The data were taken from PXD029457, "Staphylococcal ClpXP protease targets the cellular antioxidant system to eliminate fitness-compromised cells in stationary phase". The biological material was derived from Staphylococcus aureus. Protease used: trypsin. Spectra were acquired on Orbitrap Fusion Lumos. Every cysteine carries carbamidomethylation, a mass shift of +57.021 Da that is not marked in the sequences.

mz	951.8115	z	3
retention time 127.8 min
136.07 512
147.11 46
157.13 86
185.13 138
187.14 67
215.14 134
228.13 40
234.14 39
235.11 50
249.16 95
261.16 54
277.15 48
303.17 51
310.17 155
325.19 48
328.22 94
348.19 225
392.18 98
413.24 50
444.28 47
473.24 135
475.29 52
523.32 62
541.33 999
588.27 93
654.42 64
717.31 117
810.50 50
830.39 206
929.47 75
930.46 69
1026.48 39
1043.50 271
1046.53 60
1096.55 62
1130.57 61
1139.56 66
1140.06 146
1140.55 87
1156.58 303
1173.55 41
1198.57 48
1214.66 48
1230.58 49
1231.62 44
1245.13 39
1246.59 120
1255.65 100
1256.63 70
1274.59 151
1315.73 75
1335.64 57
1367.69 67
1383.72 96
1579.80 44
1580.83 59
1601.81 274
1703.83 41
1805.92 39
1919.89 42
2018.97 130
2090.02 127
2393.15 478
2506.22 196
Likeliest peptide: unassigned